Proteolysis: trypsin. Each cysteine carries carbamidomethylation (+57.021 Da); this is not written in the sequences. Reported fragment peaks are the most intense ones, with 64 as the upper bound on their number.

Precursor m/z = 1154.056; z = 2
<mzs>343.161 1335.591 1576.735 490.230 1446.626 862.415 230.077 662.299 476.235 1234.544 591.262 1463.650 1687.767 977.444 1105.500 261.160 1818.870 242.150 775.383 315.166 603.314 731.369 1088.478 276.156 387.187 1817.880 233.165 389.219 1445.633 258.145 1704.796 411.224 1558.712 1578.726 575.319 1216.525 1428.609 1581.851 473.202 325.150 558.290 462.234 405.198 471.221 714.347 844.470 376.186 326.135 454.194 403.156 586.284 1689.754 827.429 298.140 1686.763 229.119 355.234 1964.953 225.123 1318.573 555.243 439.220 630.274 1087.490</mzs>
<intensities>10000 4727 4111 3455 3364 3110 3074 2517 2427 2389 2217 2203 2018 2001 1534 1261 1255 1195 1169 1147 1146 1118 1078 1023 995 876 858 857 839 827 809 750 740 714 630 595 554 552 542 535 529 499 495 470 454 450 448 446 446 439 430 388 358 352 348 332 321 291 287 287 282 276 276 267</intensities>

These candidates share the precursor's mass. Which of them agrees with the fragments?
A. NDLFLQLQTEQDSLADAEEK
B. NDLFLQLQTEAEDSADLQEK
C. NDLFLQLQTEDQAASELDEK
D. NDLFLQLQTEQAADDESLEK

Answer: A

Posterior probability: 99%
Fragment annotation: int DL = 229.119; b2 = 230.077; int LF-CO = 233.165; int LQ = 242.150; y2-H2O = 258.145; int LF = 261.160; y2 = 276.156; a3 = 315.166; b3-H2O = 325.150; b3-NH3 = 326.135; b3 = 343.161; int LQL = 355.234; int DLF = 376.186; y3-H2O = 387.187; int FLQ = 389.219; y3 = 405.198; a4 = 462.234; b4-NH3 = 473.202; y4 = 476.235; b4 = 490.230; a5 = 575.319; b5-NH3 = 586.284; y5 = 591.262; b5 = 603.314; y6 = 662.299; b6-NH3 = 714.347; b6 = 731.369; y7 = 775.383; b7-NH3 = 827.429; y8 = 862.415; y9 = 977.444; y10-H2O = 1087.490; y10-NH3 = 1088.478; y10 = 1105.500; y11-H2O = 1216.525; y11 = 1234.544; y12-NH3 = 1318.573; y12 = 1335.591; y13-H2O = 1445.633; y13-NH3 = 1446.626; y13 = 1463.650; y14-H2O = 1558.712; y14 = 1576.735; y15-NH3 = 1687.767; y15 = 1704.796; y16 = 1817.880; y16 iso1 = 1818.870; y17 = 1964.953